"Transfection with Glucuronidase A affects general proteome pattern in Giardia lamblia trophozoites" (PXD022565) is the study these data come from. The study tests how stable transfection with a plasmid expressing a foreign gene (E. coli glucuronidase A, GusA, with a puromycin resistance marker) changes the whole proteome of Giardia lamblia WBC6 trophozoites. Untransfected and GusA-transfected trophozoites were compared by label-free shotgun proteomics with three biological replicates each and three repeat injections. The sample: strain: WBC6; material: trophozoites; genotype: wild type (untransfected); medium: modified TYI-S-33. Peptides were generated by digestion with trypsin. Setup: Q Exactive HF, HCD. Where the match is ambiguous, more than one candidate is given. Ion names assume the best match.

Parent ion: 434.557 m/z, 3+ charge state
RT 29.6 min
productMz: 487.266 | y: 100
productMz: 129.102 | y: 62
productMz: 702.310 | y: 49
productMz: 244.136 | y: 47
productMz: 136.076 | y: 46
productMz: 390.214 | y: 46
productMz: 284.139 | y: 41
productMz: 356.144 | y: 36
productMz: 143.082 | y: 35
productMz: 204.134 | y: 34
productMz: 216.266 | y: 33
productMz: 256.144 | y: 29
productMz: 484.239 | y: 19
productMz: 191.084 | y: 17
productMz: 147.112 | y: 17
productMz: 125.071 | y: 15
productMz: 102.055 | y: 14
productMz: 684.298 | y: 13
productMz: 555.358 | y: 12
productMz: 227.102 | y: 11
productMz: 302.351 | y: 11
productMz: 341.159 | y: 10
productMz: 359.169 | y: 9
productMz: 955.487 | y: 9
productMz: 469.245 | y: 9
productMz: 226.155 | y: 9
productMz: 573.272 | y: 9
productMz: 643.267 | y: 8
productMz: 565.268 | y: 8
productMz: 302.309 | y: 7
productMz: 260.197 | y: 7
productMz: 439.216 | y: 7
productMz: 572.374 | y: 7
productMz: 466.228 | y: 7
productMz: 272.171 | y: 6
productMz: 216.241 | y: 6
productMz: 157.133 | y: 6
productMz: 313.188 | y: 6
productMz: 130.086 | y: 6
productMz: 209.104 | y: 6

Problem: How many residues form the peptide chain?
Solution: The peptide is 11 residues long.

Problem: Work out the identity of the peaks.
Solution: {"y1 +K": 147.112, "y2 +G": 204.134, "y3 +W": 390.214, "y4 +P": 487.266, "y4^2": 244.136, "y8": 955.487, "b5": 573.272, "b6 +E": 702.310, "y1-18": 129.102, "y1-17": 130.086, "y8-18^2": 469.245, "b6-18": 684.298, "a2": 191.084, "internal-KP": 226.155, "internal-PE": 227.102, "internal-PW-28": 256.144, "internal-PW": 284.139, "internal-PWG": 341.159, "internal-PEE": 356.144, "internal-KPEE": 484.239, "immonium E": 102.055}

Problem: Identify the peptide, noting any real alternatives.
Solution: SMKPEEIPWGK (prob. 99%)

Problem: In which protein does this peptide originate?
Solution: Glyceraldehyde-3-phosphate dehydrogenase (QR46_3453, A0A132NR14), residues 78 to 88.

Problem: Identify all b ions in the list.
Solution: b5 and b6.